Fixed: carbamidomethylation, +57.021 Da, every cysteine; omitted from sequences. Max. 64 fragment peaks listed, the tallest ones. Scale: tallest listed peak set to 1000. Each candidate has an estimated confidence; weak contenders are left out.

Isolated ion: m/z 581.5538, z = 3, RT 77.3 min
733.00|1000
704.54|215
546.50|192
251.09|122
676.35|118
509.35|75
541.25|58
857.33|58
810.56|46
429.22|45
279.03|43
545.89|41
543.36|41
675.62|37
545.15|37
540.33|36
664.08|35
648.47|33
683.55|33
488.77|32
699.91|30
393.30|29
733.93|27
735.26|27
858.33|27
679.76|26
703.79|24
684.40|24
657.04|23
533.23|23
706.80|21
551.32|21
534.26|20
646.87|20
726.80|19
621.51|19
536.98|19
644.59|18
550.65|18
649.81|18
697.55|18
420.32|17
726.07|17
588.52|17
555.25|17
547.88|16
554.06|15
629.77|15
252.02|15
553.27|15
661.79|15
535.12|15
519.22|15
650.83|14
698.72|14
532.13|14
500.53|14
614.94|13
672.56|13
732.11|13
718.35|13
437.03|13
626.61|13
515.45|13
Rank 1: DYGGWFCPCHGSHY (prob. 90%)
Modified residues: only the fixed ones | Theoretical neutral mass: 1741.6402 Da | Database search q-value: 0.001 | Source protein: Cytochrome b-c1 complex subunit Rieske, mitochondrial (rip1, Q09154) | Protein's organism: Schizosaccharomyces pombe | Neutral mass: 1741.640 Da | Order not shown by the fragments: D1-Y2, W5-F6, P8-Y14
Annotated peaks: 251.09 = a2; 279.03 = b2; 393.30 = b4; 429.22 = y7++; 509.35 = y8++; 704.54 = y11++; 733.00 = y12++; 857.33 = y7; 858.33 = y7 isotope

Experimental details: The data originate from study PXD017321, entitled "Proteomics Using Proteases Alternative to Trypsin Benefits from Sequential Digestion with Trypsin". The sample material stems from Schizosaccharomyces pombe OY26. Sample conditions: strain: oy26; material: whole cell lysate; extract: in-gel digest with AspN. The proteins were cleaved with Asp-N. Note that the data were acquired on LTQ Orbitrap Elite with CID fragmentation. Low-resolution MS/MS; allow 0.5 m/z on fragment masses.